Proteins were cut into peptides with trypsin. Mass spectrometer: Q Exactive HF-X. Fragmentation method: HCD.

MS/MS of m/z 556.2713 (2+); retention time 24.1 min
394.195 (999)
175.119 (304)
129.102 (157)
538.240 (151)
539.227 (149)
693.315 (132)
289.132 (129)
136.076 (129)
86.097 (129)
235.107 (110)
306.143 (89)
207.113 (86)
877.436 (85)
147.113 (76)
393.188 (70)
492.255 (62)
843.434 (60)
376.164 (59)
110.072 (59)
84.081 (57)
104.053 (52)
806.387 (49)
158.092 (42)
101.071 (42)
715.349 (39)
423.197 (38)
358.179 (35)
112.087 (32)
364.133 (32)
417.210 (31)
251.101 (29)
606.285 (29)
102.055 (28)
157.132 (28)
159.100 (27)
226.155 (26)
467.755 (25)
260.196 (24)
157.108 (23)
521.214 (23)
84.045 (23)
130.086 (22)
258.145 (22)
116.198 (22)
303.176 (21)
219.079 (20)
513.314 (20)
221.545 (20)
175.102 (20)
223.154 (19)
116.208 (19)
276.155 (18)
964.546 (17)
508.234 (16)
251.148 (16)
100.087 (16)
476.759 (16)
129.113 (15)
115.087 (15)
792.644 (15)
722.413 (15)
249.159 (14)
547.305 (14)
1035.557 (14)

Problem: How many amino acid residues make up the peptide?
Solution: It has 10 residues.

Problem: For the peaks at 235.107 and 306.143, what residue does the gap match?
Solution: The residue matching the gap of 71.036 is alanine (A), residue mass 71.037.

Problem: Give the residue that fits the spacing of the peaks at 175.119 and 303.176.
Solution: Observed difference: 128.057. Matching residue: glutamine (Q). Residue mass: 128.059.

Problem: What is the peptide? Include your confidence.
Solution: YAAISSSEQR
Assignment confidence: 0.99
Alternatives: nothing close

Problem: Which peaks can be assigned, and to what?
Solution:
- Imm-E-H2O, 84.045
- Imm-L/I, 86.097
- Imm-Q, 101.071
- Imm-E, 102.055
- Imm-R-NH3, 112.087
- Imm-R, 129.113
- Imm-Y, 136.076
- y1-H2O, 157.108
- y1-NH3, 158.092
- y1, 175.119
- a2, 207.113
- b2, 235.107
- y2, 303.176
- b3, 306.143
- y5, 606.285
- y6, 693.315
- y8, 877.436

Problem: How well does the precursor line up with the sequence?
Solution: The theoretical value, m/z 556.2726, yields a relative error of -2.3 ppm.